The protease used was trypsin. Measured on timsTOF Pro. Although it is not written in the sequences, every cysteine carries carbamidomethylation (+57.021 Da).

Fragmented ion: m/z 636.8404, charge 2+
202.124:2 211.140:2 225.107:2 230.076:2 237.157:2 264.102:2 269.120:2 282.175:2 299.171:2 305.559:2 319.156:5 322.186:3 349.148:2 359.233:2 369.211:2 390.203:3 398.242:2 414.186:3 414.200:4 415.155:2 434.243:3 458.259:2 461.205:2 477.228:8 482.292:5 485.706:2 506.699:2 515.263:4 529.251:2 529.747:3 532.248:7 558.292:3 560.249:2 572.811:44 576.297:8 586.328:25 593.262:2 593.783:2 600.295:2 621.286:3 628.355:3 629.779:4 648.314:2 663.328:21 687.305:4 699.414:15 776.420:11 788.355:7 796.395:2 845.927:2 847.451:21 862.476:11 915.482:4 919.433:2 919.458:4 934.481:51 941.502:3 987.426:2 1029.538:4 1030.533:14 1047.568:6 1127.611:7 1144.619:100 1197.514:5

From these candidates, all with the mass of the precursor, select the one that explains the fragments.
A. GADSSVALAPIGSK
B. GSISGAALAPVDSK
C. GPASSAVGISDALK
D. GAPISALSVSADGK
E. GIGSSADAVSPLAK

D. The b and y ion matches total 2 for A, 0 for B, 1 for C, 11 for D and 0 for E.

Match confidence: 99%
Peak identities: 1144.619 [y12], 934.481 [y10], 572.811 [y12(2+)], 847.451 [y9], 663.328 [y7], 1030.533 [y11-17], 776.420 [y8], 576.297 [y6], 477.228 [y5], 1047.568 [y11], 319.156 [y3], 390.203 [y4], 558.292 [y6-18], 369.211 [APIS internal]